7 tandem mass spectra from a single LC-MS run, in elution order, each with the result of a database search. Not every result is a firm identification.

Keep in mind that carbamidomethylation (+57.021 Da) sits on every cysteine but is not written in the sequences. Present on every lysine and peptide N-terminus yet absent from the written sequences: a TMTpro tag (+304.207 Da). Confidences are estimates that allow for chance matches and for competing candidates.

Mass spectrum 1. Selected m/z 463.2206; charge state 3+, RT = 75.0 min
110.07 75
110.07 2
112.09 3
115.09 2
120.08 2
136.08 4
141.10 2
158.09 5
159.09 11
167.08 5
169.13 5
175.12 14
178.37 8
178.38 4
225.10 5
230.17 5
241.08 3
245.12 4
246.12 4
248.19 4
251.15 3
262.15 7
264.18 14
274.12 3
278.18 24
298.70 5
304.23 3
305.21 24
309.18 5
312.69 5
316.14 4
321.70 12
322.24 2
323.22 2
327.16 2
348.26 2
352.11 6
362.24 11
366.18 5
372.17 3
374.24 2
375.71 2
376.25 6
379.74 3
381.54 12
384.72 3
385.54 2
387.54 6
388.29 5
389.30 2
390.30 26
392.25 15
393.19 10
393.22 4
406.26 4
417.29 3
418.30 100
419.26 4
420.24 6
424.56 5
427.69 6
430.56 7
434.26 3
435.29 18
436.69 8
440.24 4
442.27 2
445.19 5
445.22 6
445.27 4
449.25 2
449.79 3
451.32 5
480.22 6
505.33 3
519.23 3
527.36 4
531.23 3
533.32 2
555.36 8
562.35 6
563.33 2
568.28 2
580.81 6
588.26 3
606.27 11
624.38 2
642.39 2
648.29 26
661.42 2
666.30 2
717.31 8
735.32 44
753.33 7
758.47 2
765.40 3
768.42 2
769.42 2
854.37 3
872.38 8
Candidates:
- LHSWS[Phospho]MSR, 60%
- LHS[Phospho]WSMSR, 35%
Localization is not certain.
From protein: Vasoactive intestinal polypeptide receptor 2 (Vipr2, P41588)
Fragment ions (first sequence): 175.12: y(1), 262.15: y(2), 393.19: y(3), 418.30: b(1), 555.36: b(2), 278.18: b(2)²⁺, 642.39: b(3), 321.70: b(3)²⁺, 158.09: y(1)-NH3, 245.12: y(2)-NH3, 648.29: y(5)-H3PO4, 735.32: y(6)-H3PO4, 872.38: y(7)-H3PO4, 436.69: y(7)-H3PO4²⁺, 624.38: b(3)-H2O, 312.69: b(3)-H2O²⁺, 449.25: b(5)-H3PO4²⁺, 390.30: a(1), 527.36: a(2), 430.56: p-H3PO4³⁺, 225.10: internal HS, 246.12: internal SW-CO, 274.12: internal SW, 110.07: imm(H), 112.09: imm(R-NH3), 159.09: imm(W), 305.21: cleaved tag

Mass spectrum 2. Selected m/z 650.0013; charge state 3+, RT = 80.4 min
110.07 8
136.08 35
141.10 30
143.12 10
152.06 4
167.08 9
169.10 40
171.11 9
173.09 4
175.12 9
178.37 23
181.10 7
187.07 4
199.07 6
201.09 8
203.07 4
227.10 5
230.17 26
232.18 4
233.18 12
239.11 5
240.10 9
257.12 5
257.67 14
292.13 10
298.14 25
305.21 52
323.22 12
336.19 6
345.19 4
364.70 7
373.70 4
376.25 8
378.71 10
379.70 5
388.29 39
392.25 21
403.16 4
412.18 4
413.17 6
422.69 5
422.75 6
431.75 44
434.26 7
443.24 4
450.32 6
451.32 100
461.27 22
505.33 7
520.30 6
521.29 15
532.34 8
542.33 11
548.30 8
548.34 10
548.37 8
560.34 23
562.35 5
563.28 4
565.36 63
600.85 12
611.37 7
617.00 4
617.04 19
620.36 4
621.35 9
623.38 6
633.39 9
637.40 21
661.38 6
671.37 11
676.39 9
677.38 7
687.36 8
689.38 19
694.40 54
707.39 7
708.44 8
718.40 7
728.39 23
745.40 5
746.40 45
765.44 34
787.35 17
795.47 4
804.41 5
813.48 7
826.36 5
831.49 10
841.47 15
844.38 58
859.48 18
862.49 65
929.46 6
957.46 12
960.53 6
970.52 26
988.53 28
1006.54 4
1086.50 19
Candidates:
- SS[Phospho]VEGLEPAENK, 98%
Elemental formula: C68[13C]14H137N16[15N]4O31P
Bonds covered: 9 of 11
From protein: Signal recognition particle 14 kDa protein (Srp14, P16254)
Order not fixed by the main ion series: S2-E4
Fragment ions: 451.32: y(1), 565.36: y(2), 694.40: y(3), 765.44: y(4), 862.49: y(5), 431.75: y(5)²⁺, 392.25: b(1), 787.35: b(4), 844.38: b(5), 957.46: b(6), 1086.50: b(7), 548.34: y(2)-NH3, 676.39: y(3)-H2O, 677.38: y(3)-NH3, 422.75: y(5)-H2O²⁺, 461.27: b(2)-H3PO4, 560.34: b(3)-H3PO4, 689.38: b(4)-H3PO4, 746.40: b(5)-H3PO4, 826.36: b(5)-H2O, 859.48: b(6)-H3PO4, 988.53: b(7)-H3PO4, 929.46: a(6), 141.10: internal PA-CO, 143.12: internal GL-CO, 169.10: internal PA, 171.11: internal GL, 173.09: internal AE-CO, 187.07: internal EG, 201.09: internal AE, 227.10: internal EP, 298.14: internal EPA, 412.18: internal PAEN, 305.21: cleaved tag

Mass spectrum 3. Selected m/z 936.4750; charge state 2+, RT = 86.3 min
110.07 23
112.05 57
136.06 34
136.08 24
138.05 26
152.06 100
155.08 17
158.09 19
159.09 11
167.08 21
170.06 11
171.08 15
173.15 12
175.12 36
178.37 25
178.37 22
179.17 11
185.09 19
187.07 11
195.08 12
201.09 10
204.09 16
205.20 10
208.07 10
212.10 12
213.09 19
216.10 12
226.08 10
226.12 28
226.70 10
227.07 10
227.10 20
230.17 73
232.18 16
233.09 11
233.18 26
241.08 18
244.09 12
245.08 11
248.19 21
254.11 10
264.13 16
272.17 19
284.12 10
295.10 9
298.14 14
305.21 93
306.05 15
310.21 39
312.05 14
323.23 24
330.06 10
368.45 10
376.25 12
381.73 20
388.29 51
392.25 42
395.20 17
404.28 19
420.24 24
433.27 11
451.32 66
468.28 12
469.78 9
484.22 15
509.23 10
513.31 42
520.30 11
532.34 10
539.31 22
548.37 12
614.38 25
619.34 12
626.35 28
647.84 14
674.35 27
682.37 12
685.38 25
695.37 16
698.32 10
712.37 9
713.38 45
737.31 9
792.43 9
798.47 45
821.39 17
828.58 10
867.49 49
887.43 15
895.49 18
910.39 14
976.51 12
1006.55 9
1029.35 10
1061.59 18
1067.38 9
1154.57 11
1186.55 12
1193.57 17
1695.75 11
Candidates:
- SFSSPPS[Phospho]PSYK, 99%
Elemental formula: C70[13C]14H129N14[15N]4O27P
Bonds covered: 7 of 10
From protein: Uncharacterized protein C6orf132 homolog (Q91Z58)
Order not fixed by the main ion series: P5-S7, P8-S9
Fragment ions: 451.32: y(1), 614.38: y(2), 798.47: y(4), 392.25: b(1), 539.31: b(2), 626.35: b(3), 713.38: b(4), 867.49: y(5)-H3PO4, 1061.59: y(7)-H3PO4, 695.37: b(4)-H2O, 792.43: b(5)-H2O, 976.51: b(7)-H3PO4, 685.38: a(4), 136.08: imm(Y), 305.21: cleaved tag

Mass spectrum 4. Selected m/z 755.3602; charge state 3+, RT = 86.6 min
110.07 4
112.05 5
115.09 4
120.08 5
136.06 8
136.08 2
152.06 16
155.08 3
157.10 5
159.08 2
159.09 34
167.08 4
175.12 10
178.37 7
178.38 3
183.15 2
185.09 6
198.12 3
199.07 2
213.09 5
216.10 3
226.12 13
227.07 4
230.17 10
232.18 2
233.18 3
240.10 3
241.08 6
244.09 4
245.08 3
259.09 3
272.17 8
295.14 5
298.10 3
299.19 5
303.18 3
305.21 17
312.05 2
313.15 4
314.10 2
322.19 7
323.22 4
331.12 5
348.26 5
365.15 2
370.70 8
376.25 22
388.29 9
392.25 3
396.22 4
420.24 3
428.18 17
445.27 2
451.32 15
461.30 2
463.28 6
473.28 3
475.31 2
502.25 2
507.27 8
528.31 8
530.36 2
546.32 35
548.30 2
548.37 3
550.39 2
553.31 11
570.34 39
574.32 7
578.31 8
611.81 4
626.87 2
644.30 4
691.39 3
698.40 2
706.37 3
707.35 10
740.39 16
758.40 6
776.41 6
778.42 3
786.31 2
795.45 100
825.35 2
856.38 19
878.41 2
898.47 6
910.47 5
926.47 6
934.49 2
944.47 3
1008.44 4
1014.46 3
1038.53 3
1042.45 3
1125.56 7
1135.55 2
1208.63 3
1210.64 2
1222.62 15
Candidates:
- AST[Phospho]PDWPSQDPQPGLQR, 98%
Elemental formula: C89[13C]7H148N25[15N]2O34P
Bonds covered: 14 of 16
From protein: Mitotic interactor and substrate of PLK1 (Misp, Q9D279)
Order not fixed by the main ion series: P4-D5, G14-L15
Fragment ions: 175.12: y(1), 303.18: y(2), 473.28: y(4), 570.34: y(5), 698.40: y(6), 795.45: y(7), 910.47: y(8), 1038.53: y(9), 1125.56: y(10), 1222.62: y(11), 611.81: y(11)²⁺, 376.25: b(1), 463.28: b(2), 644.30: b(3), 856.38: b(5), 1042.45: b(6), 553.31: y(5)-NH3, 778.42: y(7)-NH3, 445.27: b(2)-H2O, 546.32: b(3)-H3PO4, 758.40: b(5)-H3PO4, 944.47: b(6)-H3PO4, 348.26: a(1), 1014.46: a(6), 155.08: internal PG, 157.10: internal PS-CO, 167.08: internal PS-H2O, 185.09: internal PS, 198.12: internal PQ-CO, 213.09: internal PD, 216.10: internal SQ, 226.12: internal PQ, 244.09: internal QD, 295.14: internal PSQ-H2O, 313.15: internal PSQ, 331.12: internal SQD, 396.22: internal QPGL, 428.18: internal PSQD, 159.09: imm(W), 305.21: cleaved tag

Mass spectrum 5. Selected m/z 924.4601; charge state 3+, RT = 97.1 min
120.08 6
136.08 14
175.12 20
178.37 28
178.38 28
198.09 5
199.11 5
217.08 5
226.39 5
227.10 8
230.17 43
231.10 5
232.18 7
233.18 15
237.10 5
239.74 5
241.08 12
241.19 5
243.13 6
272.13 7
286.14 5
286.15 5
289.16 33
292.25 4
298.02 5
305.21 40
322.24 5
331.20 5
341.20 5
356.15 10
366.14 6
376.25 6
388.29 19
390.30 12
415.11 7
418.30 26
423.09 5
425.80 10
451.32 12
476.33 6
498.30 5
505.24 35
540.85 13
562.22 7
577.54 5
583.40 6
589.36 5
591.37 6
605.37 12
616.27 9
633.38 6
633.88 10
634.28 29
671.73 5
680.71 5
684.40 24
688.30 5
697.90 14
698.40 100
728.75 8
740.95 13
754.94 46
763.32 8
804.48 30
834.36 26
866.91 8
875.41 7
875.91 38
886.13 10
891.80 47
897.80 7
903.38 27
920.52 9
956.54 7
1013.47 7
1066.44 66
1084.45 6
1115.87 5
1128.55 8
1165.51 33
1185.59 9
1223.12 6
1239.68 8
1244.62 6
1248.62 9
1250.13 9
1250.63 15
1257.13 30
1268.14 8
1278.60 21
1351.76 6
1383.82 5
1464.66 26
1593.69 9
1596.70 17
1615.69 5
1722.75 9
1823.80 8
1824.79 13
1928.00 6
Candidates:
- LKTEEGEIVYS[Phospho]AEESENR, 99%
Elemental formula: C103[13C]14H190N25[15N]4O45P
Bonds covered: 15 of 17
From protein: Heterogeneous nuclear ribonucleoprotein L-like (Hnrnpll, Q921F4)
Order not fixed by the main ion series: Y10-S11, S15-E16
Fragment ions: 175.12: y(1), 289.16: y(2), 505.24: y(4), 634.28: y(5), 763.32: y(6), 834.36: y(7), 418.30: b(1), 425.80: b(2)²⁺, 476.33: b(3)²⁺, 540.85: b(4)²⁺, 605.37: b(5)²⁺, 633.88: b(6)²⁺, 698.40: b(7)²⁺, 754.94: b(8)²⁺, 804.48: b(9)²⁺, 272.13: y(2)-NH3, 616.27: y(5)-H2O, 903.38: y(8)-H3PO4, 1066.44: y(9)-H3PO4, 1165.51: y(10)-H3PO4, 1278.60: y(11)-H3PO4, 1464.66: y(13)-H3PO4, 1593.69: y(14)-H3PO4, 1722.75: y(15)-H3PO4, 1823.80: y(16)-H3PO4, 1128.55: y(17)-H3PO4²⁺, 920.52: b(11)-H3PO4²⁺, 1250.13: b(17)-H3PO4²⁺, 390.30: a(1), 891.80: p-H3PO4³⁺, 217.08: internal ES, 231.10: internal TE, 243.13: internal EI, 136.08: imm(Y), 305.21: cleaved tag, 1250.63: b(17)-H3PO4²⁺ iso1, 1824.79: y(16)-H3PO4 iso1

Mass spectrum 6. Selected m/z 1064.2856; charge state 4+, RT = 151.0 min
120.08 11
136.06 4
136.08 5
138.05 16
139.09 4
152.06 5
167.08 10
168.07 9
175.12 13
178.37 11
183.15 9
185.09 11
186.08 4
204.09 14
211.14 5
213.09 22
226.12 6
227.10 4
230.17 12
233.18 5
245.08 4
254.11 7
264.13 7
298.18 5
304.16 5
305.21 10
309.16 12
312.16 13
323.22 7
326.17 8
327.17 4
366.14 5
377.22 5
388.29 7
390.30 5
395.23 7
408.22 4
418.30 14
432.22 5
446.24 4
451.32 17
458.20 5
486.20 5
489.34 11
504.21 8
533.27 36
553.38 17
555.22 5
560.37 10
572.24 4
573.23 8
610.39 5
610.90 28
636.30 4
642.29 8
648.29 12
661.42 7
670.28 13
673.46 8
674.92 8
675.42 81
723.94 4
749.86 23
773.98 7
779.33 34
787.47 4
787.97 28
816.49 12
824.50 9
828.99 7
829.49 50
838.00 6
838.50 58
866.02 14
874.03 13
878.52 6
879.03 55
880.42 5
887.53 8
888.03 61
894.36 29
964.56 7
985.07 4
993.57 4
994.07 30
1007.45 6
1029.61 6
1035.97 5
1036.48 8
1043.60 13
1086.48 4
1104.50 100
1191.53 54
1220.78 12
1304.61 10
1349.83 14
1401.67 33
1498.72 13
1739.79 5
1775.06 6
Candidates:
- LAALKDEPQTVPDVPSFGDS[Phospho]PPLSPIDMDTQER, 95%
- LAALKDEPQTVPDVPS[Phospho]FGDSPPLSPIDMDTQER, 5%
Localization is not certain.
Elemental formula: C171[13C]14H296N41[15N]4O64PS
Bonds covered: 26 of 32
From protein: Transcription factor JunD (Jund, P15066)
Order not fixed by the main ion series: P12-D13, P15-S20
Fragment ions (first sequence): 175.12: y(1), 304.16: y(2), 432.22: y(3), 533.27: y(4), 648.29: y(5), 779.33: y(6), 894.36: y(7), 1007.45: y(8), 1104.50: y(9), 1191.53: y(10), 1304.61: y(11), 1401.67: y(12), 1498.72: y(13), 749.86: y(13)²⁺, 418.30: b(1), 489.34: b(2), 560.37: b(3), 673.46: b(4), 553.38: b(5)²⁺, 1220.78: b(6), 610.90: b(6)²⁺, 1349.83: b(7), 675.42: b(7)²⁺, 723.94: b(8)²⁺, 787.97: b(9)²⁺, 838.50: b(10)²⁺, 1775.06: b(11), 888.03: b(11)²⁺, 994.07: b(13)²⁺, 1043.60: b(14)²⁺, 1086.48: y(9)-H2O, 1739.79: y(16)-H3PO4, 1035.97: y(19)-H3PO4²⁺, 829.49: b(10)-H2O²⁺, 879.03: b(11)-H2O²⁺, 985.07: b(13)-H2O²⁺, 390.30: a(1), 167.08: internal PS-H2O, 183.15: internal PL-CO, 185.09: internal PS, 211.14: internal PL, 213.09: internal PD, 226.12: internal PQ, 227.10: internal EP, 245.08: internal DE, 298.18: internal TVP, 309.16: internal PQT-H2O, 312.16: internal VPD, 326.17: internal PID, 327.17: internal PQT, 395.23: internal PPLS, 504.21: internal PSFGD, 572.24: internal PIDMD, 661.42: internal LKD, 120.08: imm(F), 305.21: cleaved tag, 1036.48: y(19)-H3PO4²⁺ iso1

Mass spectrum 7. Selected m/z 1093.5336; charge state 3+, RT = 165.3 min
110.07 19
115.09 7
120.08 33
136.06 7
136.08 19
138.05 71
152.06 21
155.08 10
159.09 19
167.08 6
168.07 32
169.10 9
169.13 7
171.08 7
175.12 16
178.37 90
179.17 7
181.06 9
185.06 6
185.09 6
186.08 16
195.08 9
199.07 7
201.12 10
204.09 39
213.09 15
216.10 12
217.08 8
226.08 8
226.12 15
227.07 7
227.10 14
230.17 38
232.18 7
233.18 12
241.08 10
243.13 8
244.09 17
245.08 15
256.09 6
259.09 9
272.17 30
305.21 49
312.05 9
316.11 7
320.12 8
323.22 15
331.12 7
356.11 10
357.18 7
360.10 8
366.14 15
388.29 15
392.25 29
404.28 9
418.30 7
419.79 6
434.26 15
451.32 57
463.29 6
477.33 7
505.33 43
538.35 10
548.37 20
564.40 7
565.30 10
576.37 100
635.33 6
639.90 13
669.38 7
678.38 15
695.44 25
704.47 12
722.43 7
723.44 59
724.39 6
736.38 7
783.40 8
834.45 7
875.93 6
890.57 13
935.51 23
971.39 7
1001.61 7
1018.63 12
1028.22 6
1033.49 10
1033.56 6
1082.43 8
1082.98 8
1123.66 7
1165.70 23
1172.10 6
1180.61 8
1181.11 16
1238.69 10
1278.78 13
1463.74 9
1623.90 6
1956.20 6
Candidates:
- SLAFPDLS[Phospho]EGSS[Phospho]TEDLFQSVKPR, 45%
- SLAFPDLS[Phospho]EGS[Phospho]STEDLFQSVKPR, 40%
- SLAFPDLSEGS[Phospho]S[Phospho]TEDLFQSVKPR, 15%
Localization is not certain.
From protein: WASH complex subunit 2 (Washc2, Q6PGL7)
Fragment ions (first sequence): 175.12: y(1), 272.17: y(2), 704.47: y(3), 890.57: y(5), 1018.63: y(6), 1165.70: y(7), 1278.78: y(8), 639.90: y(8)²⁺, 1623.90: y(11), 392.25: b(1), 505.33: b(2), 576.37: b(3), 723.44: b(4), 935.51: b(6), 1001.61: y(6)-NH3, 477.33: a(2), 548.37: a(3), 695.44: a(4), 120.08: imm(F), 305.21: cleaved tag

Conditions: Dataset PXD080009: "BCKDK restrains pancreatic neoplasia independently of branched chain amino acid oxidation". The material is from Mus musculus. Sample conditions: material: pancreas tissue; extract: phosphopeptide enrichment (Fe-NTA). Digested with trypsin. The spectra come from Orbitrap Fusion Lumos, and fragmentation was by HCD.